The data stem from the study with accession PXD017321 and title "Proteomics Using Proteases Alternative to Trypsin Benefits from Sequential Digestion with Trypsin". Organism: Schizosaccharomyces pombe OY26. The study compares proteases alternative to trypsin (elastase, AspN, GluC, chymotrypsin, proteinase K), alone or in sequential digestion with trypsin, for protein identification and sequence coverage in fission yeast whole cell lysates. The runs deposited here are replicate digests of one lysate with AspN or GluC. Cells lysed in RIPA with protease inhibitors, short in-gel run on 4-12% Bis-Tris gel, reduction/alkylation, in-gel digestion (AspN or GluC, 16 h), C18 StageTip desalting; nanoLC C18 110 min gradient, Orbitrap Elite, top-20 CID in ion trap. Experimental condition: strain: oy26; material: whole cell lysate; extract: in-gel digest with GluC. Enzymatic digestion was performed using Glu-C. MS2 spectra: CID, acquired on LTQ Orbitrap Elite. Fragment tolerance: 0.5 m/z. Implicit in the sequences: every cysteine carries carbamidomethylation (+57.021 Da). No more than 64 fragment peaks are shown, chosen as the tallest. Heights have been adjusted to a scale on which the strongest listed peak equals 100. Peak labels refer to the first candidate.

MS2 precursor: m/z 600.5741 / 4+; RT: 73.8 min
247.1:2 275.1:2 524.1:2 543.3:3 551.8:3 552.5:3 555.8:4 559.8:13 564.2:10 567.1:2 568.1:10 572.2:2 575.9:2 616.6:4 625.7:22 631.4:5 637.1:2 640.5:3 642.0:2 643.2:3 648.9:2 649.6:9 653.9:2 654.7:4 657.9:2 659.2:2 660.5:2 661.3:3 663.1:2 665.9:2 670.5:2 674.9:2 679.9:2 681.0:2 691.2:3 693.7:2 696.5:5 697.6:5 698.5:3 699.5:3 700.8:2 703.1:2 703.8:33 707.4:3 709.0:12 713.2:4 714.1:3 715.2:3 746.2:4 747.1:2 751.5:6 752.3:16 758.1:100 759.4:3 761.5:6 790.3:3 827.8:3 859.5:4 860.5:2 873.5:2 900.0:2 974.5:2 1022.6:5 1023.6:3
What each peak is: 631.4 y5; 759.4 y6 +K; 873.5 y7 +N; 974.5 y8 +T; 551.8 y9 2+ +Q; 625.7 y10 2+ +F; 703.8 y17 3+; 758.1 y18 3+ +Y; 649.6 b10 2+
Proposed peptide: KYYPRLTLDFQTNKRIVDE [0.99]
Modifications: none; Monoisotopic mass: 2398.2645 Da; Error: +1.2 ppm; Share of listed intensity explained: 47%; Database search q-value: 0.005; Precursor neutral mass: 2398.267 Da